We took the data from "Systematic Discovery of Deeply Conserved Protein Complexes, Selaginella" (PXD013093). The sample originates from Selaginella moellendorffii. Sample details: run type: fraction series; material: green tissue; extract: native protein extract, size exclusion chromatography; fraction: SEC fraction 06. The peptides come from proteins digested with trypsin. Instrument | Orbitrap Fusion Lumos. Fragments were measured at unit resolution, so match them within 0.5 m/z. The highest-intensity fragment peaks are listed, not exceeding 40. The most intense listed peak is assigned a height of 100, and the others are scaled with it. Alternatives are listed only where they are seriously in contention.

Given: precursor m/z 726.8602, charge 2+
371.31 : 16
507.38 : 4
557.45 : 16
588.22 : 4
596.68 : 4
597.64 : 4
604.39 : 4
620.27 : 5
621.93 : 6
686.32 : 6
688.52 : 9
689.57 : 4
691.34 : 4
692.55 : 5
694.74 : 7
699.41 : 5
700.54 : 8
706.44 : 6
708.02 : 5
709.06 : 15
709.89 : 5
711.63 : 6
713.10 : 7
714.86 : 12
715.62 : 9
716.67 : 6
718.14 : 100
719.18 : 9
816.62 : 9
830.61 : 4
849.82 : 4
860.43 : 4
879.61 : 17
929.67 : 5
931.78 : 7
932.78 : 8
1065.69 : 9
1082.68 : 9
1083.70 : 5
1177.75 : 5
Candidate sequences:
1) QFTM[+15.9949]LQMWPVR, probability 0.99
Mods: oxidation on M4 | Chemical formula: C66H101N17O16S2 | Calculated mass: 1451.7054 Da | Precursor error: +0.3 ppm | Bonds covered: 6 of 10 | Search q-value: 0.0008 | Order not fixed by the main ion series: Q1-F2, T3-M4, P9-R11
Annotation: 371.31 y3 | 507.38 b4-NH3 | 557.45 y4 | 688.52 y5 | 689.57 y5 iso1 | 718.14 precursor-H2O++ | 816.62 y6 | 879.61 b7-NH3 | 929.67 y7 | 1065.69 b8-NH3 | 1082.68 b8 | 1083.70 b8 iso1 | 1177.75 y9